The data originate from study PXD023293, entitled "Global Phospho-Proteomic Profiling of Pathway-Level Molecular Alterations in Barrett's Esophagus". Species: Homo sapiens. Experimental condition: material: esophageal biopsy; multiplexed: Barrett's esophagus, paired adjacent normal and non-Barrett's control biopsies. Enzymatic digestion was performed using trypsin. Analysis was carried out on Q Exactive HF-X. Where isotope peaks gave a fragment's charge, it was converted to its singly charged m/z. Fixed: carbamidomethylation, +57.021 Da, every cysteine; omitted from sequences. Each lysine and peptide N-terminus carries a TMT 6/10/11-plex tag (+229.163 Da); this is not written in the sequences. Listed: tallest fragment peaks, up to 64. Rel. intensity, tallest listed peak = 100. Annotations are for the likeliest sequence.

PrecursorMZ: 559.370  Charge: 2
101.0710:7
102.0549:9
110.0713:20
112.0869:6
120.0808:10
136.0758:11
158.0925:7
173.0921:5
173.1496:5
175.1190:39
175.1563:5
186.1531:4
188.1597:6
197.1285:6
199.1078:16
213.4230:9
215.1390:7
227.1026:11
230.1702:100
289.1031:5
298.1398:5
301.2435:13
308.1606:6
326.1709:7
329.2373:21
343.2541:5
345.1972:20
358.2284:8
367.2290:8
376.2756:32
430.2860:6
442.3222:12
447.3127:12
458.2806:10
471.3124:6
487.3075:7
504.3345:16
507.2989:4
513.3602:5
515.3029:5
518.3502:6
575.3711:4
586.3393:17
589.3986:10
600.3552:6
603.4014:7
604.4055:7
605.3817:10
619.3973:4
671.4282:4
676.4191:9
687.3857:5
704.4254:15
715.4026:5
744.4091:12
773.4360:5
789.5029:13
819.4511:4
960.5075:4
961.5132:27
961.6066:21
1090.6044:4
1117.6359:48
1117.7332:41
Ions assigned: 376.2756 (y_1) | 447.3127 (y_2) | 605.3817 (y_4) | 676.4191 (y_5) | 789.5029 (y_6) | 329.2373 (b_1) | 442.3222 (b_2) | 513.3602 (b_3) | 671.4282 (b_5) | 430.2860 (y_2-NH3) | 301.2435 (a_1) | 1117.7332 (precursor) | 230.1702 (intact tag)
Assignment: VLAGTAK
Estimated confidence: fairly confident
Theoretical neutral mass: 1116.7272 Da; Backbone bonds with an ion: 5 of 6; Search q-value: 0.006; Taxon: Homo sapiens; Order not shown by the fragments: G4-T5